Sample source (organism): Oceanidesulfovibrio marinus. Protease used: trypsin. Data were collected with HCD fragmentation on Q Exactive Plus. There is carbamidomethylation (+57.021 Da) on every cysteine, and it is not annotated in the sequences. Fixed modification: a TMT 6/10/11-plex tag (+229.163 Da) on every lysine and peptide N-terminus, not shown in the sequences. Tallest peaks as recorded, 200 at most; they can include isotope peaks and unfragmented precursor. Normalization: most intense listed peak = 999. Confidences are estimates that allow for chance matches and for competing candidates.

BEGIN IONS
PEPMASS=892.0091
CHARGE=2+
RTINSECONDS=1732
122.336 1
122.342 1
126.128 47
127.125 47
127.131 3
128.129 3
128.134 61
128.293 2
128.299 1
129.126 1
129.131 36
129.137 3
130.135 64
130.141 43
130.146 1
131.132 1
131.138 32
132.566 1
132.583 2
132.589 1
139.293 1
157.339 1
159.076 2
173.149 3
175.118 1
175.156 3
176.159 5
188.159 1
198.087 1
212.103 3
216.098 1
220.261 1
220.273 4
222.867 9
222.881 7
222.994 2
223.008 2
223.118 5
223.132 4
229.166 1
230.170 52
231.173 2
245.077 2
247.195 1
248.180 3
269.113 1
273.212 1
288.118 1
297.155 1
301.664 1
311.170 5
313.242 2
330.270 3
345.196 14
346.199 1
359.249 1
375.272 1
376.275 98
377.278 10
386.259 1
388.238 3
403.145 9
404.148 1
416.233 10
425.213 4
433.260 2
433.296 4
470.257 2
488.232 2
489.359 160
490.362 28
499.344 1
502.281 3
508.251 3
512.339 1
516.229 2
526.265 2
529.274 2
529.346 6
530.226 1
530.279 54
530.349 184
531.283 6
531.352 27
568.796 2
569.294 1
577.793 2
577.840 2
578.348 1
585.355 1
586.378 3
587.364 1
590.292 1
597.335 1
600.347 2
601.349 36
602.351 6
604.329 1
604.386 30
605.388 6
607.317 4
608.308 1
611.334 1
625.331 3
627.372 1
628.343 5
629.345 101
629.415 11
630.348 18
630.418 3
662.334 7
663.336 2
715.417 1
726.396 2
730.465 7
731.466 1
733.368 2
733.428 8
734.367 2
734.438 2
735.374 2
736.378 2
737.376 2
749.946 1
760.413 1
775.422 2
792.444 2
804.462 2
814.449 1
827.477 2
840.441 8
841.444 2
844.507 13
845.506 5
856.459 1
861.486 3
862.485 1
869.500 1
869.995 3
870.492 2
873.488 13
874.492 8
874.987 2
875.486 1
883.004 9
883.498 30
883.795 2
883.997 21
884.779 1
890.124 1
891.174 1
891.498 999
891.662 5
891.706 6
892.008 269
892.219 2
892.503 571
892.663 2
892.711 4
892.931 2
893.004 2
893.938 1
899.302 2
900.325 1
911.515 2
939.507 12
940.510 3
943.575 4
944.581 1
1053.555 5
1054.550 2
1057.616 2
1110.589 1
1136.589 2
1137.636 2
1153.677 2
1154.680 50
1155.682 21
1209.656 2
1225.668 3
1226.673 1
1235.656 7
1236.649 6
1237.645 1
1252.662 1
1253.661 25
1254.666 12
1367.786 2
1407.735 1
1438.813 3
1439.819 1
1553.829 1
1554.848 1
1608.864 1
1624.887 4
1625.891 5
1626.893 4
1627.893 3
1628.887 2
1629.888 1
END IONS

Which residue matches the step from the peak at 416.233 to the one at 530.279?
The spacing of 114.046 matches asparagine (N), whose residue mass is 114.043.

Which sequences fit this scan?
DANVPNVNTVPGK (confidence 0.99)

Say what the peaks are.
376.28 -> y1, 433.30 -> y2, 530.35 -> y3, 629.42 -> y4, 730.47 -> y5, 844.51 -> y6, 943.58 -> y7, 1057.62 -> y8, 1154.68 -> y9, 577.84 -> y9++, 627.37 -> y10++, 1367.79 -> y11, 1438.81 -> y12, 345.20 -> b1, 416.23 -> b2, 530.28 -> b3, 629.35 -> b4, 726.40 -> b5, 840.44 -> b6, 939.51 -> b7, 1053.56 -> b8, 1253.66 -> b10, 1407.74 -> b12, 359.25 -> y1-NH3, 512.34 -> y3-H2O, 827.48 -> y6-NH3, 1137.64 -> y9-NH3, 611.33 -> b4-H2O, 1136.59 -> b9-H2O, 1235.66 -> b10-H2O, 388.24 -> a2, 502.28 -> a3, 601.35 -> a4, 911.52 -> a7, 1225.67 -> a10, 883.00 -> parent-H2O++, 883.50 -> parent-NH3++, 892.01 -> parent++, 198.09 -> NT-H2O internal, 212.10 -> PN internal, 216.10 -> NT internal, 311.17 -> NVP internal, 425.21 -> NVPN internal, 526.27 -> PNVNT internal, 625.33 -> PNVNTV internal, 230.17 -> cleaved tag, 126.13 -> tag reporter, 127.13 -> tag reporter, 127.13 -> tag reporter, 128.13 -> tag reporter, 128.13 -> tag reporter, 129.13 -> tag reporter, 129.13 -> tag reporter, 129.14 -> tag reporter, 130.14 -> tag reporter, 130.14 -> tag reporter, 130.15 -> tag reporter, 131.13 -> tag reporter, 131.14 -> tag reporter, 231.17 -> cleaved tag iso1, 346.20 -> b1 iso1, 377.28 -> y1 iso1, 531.28 -> b3 iso1, 531.35 -> y3 iso1, 602.35 -> a4 iso1, 630.35 -> b4 iso1, 630.42 -> y4 iso1, 731.47 -> y5 iso1, 841.44 -> b6 iso1, 845.51 -> y6 iso1, 884.00 -> parent-NH3++ iso1, 892.50 -> parent++ iso1, 940.51 -> b7 iso1, 944.58 -> y7 iso1, 1054.55 -> b8 iso1, 1155.68 -> y9 iso1, 1226.67 -> a10 iso1, 1236.65 -> b10-H2O iso1, 1237.65 -> b10-H2O iso2, 1254.67 -> b10 iso1, 1439.82 -> y12 iso1

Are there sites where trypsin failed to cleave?
No missed sites.

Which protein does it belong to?
M20 family metallo-hydrolase (E8L03_03515, A0ABX6NDB2), residues 272 to 284 (not unique: other genes encoding it, 1).

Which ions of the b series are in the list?
b1, b2, b3, b4, b5, b6, b7, b8, b10 and b12.